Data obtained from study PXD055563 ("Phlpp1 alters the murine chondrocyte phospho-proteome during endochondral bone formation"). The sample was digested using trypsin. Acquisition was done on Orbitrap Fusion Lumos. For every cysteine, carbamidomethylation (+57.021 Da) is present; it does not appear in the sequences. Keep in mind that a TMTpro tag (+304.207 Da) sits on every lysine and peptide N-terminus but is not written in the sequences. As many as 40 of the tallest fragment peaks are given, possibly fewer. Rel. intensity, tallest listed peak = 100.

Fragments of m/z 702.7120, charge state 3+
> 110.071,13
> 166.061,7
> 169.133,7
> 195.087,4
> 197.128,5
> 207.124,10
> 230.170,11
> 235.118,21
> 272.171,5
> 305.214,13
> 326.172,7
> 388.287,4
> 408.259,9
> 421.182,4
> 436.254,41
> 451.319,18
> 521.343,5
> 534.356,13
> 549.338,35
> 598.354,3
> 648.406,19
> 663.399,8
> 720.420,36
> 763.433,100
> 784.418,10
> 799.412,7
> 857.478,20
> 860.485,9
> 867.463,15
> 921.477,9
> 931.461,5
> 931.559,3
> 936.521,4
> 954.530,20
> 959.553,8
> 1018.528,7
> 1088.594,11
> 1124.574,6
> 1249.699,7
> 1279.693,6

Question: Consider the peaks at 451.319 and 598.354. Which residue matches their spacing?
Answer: Gap 147.035: methionine (M) with oxidation, residue mass 147.035.

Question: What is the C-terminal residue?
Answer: The residue is lysine (K).

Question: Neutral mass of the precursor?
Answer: Evaluating 3 × (m/z − 1.00728) gives 2105.114 Da.

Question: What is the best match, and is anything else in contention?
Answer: MIVDPVEPHGEM[+15.9949]K, probability 0.99

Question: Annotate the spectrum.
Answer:
* 763.433 = b4
* 436.254 = b1
* 720.420 = y4-CH4SO
* 549.338 = b2
* 235.118 = internal PH
* 857.478 = y5-CH4SO
* 954.530 = y6-CH4SO
* 648.406 = b3
* 451.319 = y1
* 305.214 = intact tag
* 110.071 = H immonium
* 534.356 = y2-CH4SO
* 1088.594 = b7
* 784.418 = y4
* 207.124 = internal PH-CO
* 921.477 = y5
* 860.485 = b5
* 408.259 = a1
* 959.553 = b6
* 663.399 = y3-CH4SO
* 169.133 = internal PV-CO
* 326.172 = internal PVE
* 1018.528 = y6
* 1279.693 = y9-CH4SO
* 521.343 = a2
* 197.128 = internal PV
* 421.182 = internal EPHG
* 195.087 = internal HG
* 598.354 = y2
* 931.559 = a6

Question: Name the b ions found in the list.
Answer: b1, b2, b3, b4, b5, b6 and b7.

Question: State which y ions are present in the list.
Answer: y1, y2, y4, y5 and y6.

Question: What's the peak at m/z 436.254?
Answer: What appears at m/z 436.254 is b1, namely the first residue (M), charge 1+.